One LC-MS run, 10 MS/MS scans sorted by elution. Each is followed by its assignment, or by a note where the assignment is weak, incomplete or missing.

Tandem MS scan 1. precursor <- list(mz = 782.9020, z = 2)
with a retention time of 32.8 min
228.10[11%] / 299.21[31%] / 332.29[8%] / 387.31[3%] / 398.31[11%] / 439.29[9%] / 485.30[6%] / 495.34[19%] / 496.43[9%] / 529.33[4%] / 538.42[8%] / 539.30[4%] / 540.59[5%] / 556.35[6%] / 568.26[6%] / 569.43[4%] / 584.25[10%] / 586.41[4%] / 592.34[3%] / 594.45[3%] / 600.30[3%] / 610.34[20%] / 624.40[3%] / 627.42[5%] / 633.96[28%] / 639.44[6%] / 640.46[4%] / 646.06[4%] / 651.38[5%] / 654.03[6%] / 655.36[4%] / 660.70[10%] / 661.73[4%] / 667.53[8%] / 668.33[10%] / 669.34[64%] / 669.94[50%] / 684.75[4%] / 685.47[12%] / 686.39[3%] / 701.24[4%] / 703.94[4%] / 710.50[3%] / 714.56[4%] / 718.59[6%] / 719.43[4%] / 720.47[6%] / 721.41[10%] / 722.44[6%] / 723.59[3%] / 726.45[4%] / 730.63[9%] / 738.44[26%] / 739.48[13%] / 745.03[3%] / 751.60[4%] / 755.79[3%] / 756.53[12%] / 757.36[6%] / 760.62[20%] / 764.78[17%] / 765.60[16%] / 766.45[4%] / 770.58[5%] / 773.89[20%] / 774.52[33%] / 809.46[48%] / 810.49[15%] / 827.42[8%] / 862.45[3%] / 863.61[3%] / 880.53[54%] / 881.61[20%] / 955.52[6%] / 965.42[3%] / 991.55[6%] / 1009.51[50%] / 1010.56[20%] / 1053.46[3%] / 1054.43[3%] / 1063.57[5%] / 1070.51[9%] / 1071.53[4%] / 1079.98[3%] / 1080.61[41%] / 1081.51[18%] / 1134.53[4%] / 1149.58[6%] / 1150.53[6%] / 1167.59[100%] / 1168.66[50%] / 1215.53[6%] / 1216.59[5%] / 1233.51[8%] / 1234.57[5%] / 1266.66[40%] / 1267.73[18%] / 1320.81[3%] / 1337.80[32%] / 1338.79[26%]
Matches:
#1 NIAVSAEAAQDYK[Carbamidomethyl]K (0.70)
#2 other (0.30)
Precursor neutral mass: 1563.789 Da
Interpreted peaks:
b2+: 228.10
b3+: 299.21
y2+: 332.29
b4+: 398.31
b5+: 485.30
y3+: 495.34
b6-H2O+: 538.42
b6+: 556.35
y10++: 584.25
y4-H2O+: 592.34
y4+: 610.34
y11++: 633.96
b7-NH3+: 668.33
y12++: 669.34
b7+: 685.47
b7+ isotope: 686.39
y5-H2O+: 720.47
y5-NH3+: 721.41
y5-NH3+ isotope: 722.44
y5+: 738.44
y5+ isotope: 739.48
b8+: 756.53
b8+ isotope: 757.36
parent-H2O++: 773.89
y6+: 809.46
y6+ isotope: 810.49
b9+: 827.42
y7-H2O+: 862.45
y7+: 880.53
y7+ isotope: 881.61
b10+: 955.52
y8-H2O+: 991.55
y8+: 1009.51
y8+ isotope: 1010.56
b11-NH3+: 1053.46
y9-NH3+: 1063.57
b11+: 1070.51
b11+ isotope: 1071.53
y9+: 1080.61
y9+ isotope: 1081.51
y10-H2O+: 1149.58
y10-NH3+: 1150.53
y10+: 1167.59
y10+ isotope: 1168.66
b12-H2O+: 1215.53
y11+: 1266.66
y11+ isotope: 1267.73
y12+: 1337.80
y12+ isotope: 1338.79

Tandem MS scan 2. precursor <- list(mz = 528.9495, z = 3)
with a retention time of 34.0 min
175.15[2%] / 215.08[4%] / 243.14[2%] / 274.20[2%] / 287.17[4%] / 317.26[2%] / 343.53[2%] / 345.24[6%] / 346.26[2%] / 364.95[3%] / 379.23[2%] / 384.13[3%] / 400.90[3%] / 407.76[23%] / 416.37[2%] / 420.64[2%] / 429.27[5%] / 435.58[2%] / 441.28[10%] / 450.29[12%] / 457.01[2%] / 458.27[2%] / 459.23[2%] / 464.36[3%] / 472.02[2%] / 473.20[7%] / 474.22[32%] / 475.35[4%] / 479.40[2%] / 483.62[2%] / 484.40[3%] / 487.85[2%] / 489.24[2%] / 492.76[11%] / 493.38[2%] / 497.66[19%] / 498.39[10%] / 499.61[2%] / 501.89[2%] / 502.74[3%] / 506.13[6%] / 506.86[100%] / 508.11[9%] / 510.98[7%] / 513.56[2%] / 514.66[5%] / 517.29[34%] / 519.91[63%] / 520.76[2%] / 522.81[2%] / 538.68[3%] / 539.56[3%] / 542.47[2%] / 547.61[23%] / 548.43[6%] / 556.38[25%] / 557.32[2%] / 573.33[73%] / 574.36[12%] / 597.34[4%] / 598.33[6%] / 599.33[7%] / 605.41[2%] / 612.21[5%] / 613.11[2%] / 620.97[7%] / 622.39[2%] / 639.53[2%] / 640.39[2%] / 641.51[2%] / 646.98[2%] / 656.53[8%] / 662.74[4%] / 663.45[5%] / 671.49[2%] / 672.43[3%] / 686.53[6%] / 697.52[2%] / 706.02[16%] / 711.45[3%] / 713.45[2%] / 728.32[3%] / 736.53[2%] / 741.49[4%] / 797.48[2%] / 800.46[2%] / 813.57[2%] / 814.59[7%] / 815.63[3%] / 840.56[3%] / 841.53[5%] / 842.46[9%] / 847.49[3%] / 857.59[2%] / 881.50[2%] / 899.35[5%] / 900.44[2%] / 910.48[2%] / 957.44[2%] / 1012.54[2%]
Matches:
#1 [Carbamidomethyl]-TKGEPGTGNIVEAVR (0.50)
#2 TK[Carbamidomethyl]GEPGTGNIVEAVR (0.15)
#3 TKGE[Carbamidomethyl]PGTGNIVEAVR (0.10)
#4 other (0.25)
These differ only in where the modification sits.
Precursor neutral mass: 1583.827 Da
Interpreted peaks under the best match:
y1+: 175.15
b2+: 287.17
y3+: 345.24
y8++: 429.27
b9-H2O++: 441.28
b9++: 450.29
b4+: 473.20
y4+: 474.22
y4+ isotope: 475.35
b10-H2O++: 497.66
b10++: 506.86
b11++ or y5-NH3+: 556.38
y5+: 573.33
y5+ isotope: 574.36
b13++: 656.53
b14++: 706.02
b7+: 728.32
y7+: 800.46
b9+: 899.35
b9+ isotope: 900.44
b10+: 1012.54

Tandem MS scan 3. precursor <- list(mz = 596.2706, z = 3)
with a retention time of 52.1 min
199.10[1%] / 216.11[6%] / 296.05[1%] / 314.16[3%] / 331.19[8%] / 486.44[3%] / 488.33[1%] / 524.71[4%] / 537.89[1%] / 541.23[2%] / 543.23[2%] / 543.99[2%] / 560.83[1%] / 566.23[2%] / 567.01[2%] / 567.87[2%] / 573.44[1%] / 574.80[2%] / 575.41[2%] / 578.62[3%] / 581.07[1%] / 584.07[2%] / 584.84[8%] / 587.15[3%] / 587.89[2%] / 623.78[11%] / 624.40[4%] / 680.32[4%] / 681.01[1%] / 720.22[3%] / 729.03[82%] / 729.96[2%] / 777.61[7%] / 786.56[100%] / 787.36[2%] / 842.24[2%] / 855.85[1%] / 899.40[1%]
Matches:
#1 SQDPIN[Deamidated]GVSHSEWSSR (0.95)
Bond coverage: 4 of 15; Protein match: Haloacid dehalogenase-like hydrolase (NWMN_2054, A0A0H3K9Q4); Precursor neutral mass: 1785.790 Da
Interpreted peaks:
b2+: 216.11
b3-NH3+: 314.16
y13+++: 486.44
y14+++: 524.71
b5+: 541.23
y11++: 623.78
y12++: 680.32
y13++: 729.03
y14++: 786.56

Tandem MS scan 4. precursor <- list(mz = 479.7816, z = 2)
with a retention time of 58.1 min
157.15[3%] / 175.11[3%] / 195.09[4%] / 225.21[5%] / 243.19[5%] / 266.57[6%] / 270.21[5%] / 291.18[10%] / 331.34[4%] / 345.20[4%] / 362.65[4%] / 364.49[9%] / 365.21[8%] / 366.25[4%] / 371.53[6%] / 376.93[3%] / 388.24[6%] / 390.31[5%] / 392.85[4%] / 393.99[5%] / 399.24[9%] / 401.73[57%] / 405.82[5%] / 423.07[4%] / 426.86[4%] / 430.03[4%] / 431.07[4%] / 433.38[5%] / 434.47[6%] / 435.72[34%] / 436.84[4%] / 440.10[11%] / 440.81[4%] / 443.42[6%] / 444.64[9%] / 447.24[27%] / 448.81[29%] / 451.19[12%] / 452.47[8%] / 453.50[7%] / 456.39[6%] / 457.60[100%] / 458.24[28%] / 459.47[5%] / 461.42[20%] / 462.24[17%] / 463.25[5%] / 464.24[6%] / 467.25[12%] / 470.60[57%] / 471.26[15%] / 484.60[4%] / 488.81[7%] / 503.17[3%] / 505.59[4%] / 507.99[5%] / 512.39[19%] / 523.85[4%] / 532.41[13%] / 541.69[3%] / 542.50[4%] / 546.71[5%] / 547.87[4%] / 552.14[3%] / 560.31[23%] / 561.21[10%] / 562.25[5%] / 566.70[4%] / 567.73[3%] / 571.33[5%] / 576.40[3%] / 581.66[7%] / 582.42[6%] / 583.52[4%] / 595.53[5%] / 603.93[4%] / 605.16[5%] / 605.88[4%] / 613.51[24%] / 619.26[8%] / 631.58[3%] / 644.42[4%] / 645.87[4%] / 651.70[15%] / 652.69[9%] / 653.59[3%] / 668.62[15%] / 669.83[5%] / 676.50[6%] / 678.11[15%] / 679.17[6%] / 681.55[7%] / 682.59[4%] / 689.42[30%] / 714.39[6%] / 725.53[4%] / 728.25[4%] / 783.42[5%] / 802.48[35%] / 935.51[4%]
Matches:
#1 GVIELGVGSK (0.99)
Bond coverage: 7 of 9; Protein match: Large ribosomal subunit protein bL25 (rplY, Q99WA2); Precursor neutral mass: 957.549 Da
Interpreted peaks:
b2+: 157.15
b3+: 270.21
y3+: 291.18
y4+: 390.31
b4+: 399.24
y8++: 401.73
y5+: 447.24
y9++: 451.19
parent-H2O++: 470.60
b5+: 512.39
y6+: 560.31
y6+ isotope: 561.21
y7+: 689.42
y8+: 802.48

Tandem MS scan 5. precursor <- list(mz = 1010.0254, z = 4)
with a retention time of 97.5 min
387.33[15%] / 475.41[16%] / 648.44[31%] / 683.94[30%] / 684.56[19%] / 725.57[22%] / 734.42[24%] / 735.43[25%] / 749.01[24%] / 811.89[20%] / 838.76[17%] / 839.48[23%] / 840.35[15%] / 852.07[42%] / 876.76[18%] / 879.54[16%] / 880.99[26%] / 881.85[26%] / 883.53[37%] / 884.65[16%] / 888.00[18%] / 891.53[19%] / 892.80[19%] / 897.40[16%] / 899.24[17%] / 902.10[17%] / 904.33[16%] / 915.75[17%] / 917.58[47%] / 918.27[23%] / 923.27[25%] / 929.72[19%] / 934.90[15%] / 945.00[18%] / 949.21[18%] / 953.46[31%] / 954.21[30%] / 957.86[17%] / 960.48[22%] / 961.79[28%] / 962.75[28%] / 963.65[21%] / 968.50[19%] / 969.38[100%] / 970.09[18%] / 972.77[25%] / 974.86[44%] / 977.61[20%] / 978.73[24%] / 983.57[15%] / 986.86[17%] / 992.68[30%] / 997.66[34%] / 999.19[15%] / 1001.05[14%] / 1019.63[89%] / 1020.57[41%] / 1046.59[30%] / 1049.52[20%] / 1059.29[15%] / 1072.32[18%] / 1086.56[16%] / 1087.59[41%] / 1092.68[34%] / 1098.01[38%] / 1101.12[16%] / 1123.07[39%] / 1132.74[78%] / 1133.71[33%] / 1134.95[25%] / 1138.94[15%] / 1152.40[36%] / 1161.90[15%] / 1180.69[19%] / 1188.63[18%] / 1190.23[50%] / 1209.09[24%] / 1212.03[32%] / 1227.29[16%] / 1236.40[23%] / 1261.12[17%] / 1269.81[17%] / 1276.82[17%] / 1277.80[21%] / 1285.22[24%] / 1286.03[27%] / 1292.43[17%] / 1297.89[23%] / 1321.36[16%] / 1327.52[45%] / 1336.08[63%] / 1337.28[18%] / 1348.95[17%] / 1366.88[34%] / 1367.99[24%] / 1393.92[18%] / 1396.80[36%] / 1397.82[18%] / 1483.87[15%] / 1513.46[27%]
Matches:
#1 AAIDVFEHEPATDSPLVAHDKIIVTPHLGASTVEAQEK selected as M+1 (0.80)
#2 other (0.20)
Precursor neutral mass: 4036.072 Da (M+1 peak)
Interpreted peaks:
y3-NH3+: 387.33
y4+: 475.41
y13++: 683.94
y24+++: 852.07
b8+: 883.53
b8+ isotope: 884.65
y8+: 891.53
y10+: 1019.63
y10+ isotope: 1020.57
y31+++: 1098.01
y11+: 1132.74
y11+ isotope: 1133.71
b11+: 1180.69
b35+++: 1212.03
y12+: 1269.81
b24++: 1285.22
b25++: 1336.08
y13+: 1366.88
y13+ isotope: 1367.99
b13+: 1396.80
b13+ isotope: 1397.82
b14+: 1483.87

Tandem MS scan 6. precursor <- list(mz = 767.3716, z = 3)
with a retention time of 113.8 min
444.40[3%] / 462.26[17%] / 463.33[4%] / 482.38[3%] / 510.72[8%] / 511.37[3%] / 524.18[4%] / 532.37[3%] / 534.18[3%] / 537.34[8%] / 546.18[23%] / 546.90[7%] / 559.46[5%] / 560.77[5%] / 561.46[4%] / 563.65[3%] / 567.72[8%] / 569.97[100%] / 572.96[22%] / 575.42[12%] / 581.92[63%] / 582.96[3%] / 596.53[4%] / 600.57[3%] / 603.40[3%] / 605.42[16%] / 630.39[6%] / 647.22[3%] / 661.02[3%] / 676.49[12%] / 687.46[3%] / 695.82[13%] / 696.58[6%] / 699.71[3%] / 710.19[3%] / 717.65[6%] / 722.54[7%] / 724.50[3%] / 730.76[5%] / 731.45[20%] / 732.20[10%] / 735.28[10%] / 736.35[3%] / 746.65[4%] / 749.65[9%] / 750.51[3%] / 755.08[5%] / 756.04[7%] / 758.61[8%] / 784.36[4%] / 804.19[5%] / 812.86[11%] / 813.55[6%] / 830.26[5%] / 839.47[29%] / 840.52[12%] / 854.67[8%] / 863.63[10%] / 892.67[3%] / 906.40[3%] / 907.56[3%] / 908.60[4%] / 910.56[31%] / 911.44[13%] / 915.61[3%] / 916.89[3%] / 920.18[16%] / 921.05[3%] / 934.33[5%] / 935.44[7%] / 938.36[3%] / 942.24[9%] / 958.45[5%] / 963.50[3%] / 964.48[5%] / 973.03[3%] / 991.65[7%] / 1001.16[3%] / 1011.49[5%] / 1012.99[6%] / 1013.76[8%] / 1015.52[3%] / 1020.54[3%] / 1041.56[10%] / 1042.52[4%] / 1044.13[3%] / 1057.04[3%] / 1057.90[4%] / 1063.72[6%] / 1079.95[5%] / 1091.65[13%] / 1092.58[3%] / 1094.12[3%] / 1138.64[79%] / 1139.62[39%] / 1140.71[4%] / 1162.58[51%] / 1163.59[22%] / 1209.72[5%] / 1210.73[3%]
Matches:
#1 AN[Deamidated]SGHPGLPMGAAPMAYTLWTR (0.85)
#2 other (0.15)
Bond coverage: 10 of 21; Protein match: Transketolase (tkt, P66962); Precursor neutral mass: 2299.093 Da
Interpreted peaks:
y3+: 462.26
y3+ isotope: 463.33
b12++: 546.18
y9++: 569.97
b13-H2O++: 572.96
y4+: 575.42
b13++: 581.92
y5+: 676.49
b15++: 695.82
b16++: 731.45
b8+ or y13++: 735.28
b17++: 812.86
y6+: 839.47
y6+ isotope: 840.52
b18++: 863.63
y7+: 910.56
y7+ isotope: 911.44
b19++: 920.18
b10+: 963.50
b11+: 1020.54
y8+: 1041.56
y8+ isotope: 1042.52
b12+: 1091.65
b12+ isotope: 1092.58
y9+: 1138.64
y9+ isotope: 1139.62
b13+: 1162.58
b13+ isotope: 1163.59
y10+: 1209.72
y10+ isotope: 1210.73

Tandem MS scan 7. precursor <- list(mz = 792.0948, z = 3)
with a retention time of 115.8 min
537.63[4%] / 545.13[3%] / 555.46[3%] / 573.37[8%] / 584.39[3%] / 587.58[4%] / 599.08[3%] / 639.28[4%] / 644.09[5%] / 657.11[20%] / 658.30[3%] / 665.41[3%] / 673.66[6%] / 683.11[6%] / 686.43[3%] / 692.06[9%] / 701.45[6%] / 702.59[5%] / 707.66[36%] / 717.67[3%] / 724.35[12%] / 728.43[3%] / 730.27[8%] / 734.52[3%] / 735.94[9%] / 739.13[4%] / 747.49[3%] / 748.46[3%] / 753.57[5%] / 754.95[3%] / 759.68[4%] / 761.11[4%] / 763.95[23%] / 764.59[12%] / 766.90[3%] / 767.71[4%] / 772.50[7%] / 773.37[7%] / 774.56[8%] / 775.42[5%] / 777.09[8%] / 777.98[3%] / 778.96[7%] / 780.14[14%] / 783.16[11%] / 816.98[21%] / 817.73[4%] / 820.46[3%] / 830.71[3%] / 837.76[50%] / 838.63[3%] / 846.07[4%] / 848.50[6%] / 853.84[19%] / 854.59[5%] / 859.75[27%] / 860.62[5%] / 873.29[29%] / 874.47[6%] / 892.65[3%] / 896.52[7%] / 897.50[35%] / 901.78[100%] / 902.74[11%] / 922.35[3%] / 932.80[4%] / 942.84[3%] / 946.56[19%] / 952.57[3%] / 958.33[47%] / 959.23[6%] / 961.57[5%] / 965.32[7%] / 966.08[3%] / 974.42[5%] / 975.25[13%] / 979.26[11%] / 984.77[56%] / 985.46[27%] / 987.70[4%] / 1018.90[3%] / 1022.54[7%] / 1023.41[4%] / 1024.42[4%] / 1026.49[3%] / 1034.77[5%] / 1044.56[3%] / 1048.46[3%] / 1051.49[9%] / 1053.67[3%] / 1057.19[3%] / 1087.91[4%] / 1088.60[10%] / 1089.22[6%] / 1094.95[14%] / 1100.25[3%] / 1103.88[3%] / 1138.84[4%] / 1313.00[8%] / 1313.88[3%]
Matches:
#1 VSSGELGAFITPIDITADK[Carbamidomethyl]INR (0.60)
#2 VSSGELGAFITPIDITAD[Carbamidomethyl]KINR (0.10)
#3 other (0.30)
These differ only in where the modification sits.
Precursor neutral mass: 2373.263 Da
Interpreted peaks under the best match:
b6+: 573.37
y11++: 657.11
y12++: 707.66
y20+++: 730.27
y13++: 763.95
y14++: 837.76
b9+: 848.50
y15++: 873.29
y16++: 901.78
y17++: 958.33
b10+: 961.57
y19++: 1051.49
y20++: 1094.95

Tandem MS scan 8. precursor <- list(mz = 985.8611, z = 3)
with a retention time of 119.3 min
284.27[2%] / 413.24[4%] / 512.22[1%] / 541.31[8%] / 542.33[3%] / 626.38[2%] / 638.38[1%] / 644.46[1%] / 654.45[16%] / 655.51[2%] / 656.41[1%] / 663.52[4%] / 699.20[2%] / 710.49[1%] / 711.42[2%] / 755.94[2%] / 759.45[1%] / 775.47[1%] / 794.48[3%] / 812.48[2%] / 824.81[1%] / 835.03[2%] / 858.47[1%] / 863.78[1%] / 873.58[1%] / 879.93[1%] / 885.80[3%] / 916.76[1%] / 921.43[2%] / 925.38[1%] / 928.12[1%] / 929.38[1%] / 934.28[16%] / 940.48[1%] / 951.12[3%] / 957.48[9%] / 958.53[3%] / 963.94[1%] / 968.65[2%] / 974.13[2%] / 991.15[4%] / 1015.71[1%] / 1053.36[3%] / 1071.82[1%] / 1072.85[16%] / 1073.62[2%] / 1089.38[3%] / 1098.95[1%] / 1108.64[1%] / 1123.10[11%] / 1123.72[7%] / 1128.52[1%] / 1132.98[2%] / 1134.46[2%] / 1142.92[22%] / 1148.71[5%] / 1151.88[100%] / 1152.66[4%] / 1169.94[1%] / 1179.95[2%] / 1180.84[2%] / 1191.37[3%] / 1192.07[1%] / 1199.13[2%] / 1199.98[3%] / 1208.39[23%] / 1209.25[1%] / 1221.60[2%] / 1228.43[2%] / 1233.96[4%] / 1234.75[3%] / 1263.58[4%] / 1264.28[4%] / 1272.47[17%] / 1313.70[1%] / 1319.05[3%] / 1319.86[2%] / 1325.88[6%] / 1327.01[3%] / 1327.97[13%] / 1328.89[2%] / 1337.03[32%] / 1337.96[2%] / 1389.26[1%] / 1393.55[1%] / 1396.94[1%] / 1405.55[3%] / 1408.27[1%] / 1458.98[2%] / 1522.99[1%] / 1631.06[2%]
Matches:
#1 [Carbamidomethyl]-IIEQIGTYNPTSANAPEIKVDEALALK (0.85)
#2 other (0.15)
Bond coverage: 11 of 26; Protein match: Small ribosomal subunit protein bS16 (rpsP, A6QGD8); Precursor neutral mass: 2954.561 Da
Interpreted peaks:
b3+: 413.24
b4+: 541.31
b4+ isotope: 542.33
b5+: 654.45
b5+ isotope: 655.51
y12++: 663.52
b6+: 711.42
b7-H2O+: 794.48
b7+: 812.48
y16++: 835.03
y18++: 934.28
b8-H2O+: 957.48
y9-H2O+: 968.65
y19++: 991.15
y20++: 1072.85
y21++: 1123.10
y22-H2O++: 1142.92
y22++: 1151.88
y23-H2O++: 1199.13
y23++: 1208.39
y24++: 1272.47
y12+: 1325.88
y12+ isotope: 1327.01
y25-H2O++: 1327.97
y25++: 1337.03
b26++: 1405.55

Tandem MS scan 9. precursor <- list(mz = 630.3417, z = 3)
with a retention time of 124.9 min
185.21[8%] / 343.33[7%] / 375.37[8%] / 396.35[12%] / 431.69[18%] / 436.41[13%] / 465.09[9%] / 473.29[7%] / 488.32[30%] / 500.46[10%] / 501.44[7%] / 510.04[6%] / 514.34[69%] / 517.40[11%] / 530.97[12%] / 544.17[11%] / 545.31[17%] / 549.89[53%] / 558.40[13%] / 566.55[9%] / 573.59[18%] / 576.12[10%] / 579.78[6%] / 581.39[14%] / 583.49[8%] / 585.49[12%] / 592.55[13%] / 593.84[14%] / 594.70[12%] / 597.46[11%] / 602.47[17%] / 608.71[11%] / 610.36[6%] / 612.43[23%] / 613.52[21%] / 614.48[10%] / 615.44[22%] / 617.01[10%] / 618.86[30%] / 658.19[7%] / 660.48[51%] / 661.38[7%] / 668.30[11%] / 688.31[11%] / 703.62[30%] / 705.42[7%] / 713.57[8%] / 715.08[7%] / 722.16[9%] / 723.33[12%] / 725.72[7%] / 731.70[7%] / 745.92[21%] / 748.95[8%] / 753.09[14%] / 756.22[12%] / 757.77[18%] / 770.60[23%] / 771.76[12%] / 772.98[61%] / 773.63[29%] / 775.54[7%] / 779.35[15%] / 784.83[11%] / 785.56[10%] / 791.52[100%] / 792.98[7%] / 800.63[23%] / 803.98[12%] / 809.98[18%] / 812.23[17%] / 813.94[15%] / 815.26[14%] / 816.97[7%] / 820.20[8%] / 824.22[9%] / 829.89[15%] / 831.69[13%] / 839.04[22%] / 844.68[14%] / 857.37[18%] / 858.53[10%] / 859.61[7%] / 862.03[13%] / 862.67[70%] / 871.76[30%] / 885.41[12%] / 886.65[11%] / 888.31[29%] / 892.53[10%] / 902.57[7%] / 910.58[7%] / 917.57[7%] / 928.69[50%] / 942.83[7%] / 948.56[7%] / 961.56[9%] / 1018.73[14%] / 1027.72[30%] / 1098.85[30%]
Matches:
#1 VIETPFIAGVAMN[Deamidated]GIEVK (0.98)
Bond coverage: 9 of 17; Protein match: Flotillin-like protein FloA (floA, A6QHB6); Precursor neutral mass: 1888.003 Da
Interpreted peaks:
y3+: 375.37
b9++: 465.09
y4+: 488.32
y10++: 510.04
b10++: 514.34
b11++: 549.89
b12++: 615.44
y6+: 660.48
y6+ isotope: 661.38
y14-H2O++: 715.08
y7+: 791.52
b7+: 800.63
y16++: 839.04
y8+: 862.67
b8+ or b17++: 871.76
b9-H2O+: 910.58
b9+: 928.69
y9+: 961.56
y10+: 1018.73
b10+: 1027.72
b11+: 1098.85

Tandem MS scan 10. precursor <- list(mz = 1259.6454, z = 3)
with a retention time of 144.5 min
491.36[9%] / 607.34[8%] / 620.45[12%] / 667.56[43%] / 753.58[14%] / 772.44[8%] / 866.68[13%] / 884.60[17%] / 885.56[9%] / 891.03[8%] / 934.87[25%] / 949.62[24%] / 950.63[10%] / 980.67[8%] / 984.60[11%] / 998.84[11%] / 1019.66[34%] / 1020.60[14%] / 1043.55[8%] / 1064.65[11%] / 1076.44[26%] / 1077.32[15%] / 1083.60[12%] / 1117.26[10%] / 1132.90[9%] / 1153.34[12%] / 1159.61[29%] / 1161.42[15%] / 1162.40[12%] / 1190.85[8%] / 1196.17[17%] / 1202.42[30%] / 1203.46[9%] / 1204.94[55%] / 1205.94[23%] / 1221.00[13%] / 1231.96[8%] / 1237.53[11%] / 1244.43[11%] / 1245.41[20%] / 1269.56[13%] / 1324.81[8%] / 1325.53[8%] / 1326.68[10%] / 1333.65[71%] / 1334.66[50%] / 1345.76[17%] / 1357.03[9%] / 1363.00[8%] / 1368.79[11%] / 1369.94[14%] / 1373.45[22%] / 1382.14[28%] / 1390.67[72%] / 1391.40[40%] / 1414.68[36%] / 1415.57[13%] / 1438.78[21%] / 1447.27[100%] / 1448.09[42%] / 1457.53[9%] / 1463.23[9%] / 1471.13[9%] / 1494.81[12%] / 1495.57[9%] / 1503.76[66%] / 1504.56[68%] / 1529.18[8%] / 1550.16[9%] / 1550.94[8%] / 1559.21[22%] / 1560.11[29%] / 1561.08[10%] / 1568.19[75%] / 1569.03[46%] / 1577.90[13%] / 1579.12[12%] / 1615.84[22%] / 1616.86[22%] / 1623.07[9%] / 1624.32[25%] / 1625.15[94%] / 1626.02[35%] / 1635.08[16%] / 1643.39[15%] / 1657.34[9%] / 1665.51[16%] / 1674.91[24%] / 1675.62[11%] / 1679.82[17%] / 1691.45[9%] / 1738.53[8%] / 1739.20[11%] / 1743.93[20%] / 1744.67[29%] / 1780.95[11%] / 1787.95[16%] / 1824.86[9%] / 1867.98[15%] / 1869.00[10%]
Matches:
#1 TAEQVLEILN[Deamidated]KESGLLGLSGTSSDLRDLSEEAESGK (0.85)
#2 other (0.15)
Bond coverage: 20 of 35; Protein match: Acetate kinase (ackA, A6QHP5); Precursor neutral mass: 3775.914 Da
Interpreted peaks:
y5+: 491.36
y6+: 620.45
y12++: 667.56
b8+: 884.60
b8+ isotope: 885.56
y17++: 891.03
y9+: 949.62
y9+ isotope: 950.63
y20++: 1019.66
y10+: 1064.65
y22++: 1132.90
y23++: 1161.42
y24++: 1204.94
y12+: 1333.65
y12+ isotope: 1334.66
y27++: 1390.67
b27++: 1414.68
y28++: 1447.27
b28++: 1471.13
y29++: 1503.76
y30++: 1568.19
y31++: 1625.15
b32++: 1679.82
y33++: 1738.53
b33++: 1743.93
y17+: 1780.95
y18+: 1867.98
y18+ isotope: 1869.00

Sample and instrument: Sample from Staphylococcus aureus subsp. aureus str. Newman. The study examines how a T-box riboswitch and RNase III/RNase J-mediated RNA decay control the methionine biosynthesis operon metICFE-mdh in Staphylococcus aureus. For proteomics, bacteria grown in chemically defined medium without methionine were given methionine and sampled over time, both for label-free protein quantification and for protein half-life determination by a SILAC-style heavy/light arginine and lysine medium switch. The enzyme used for digestion was trypsin. The fragmentation method was CID. Fragment masses are of low resolution, good to about 0.5 m/z.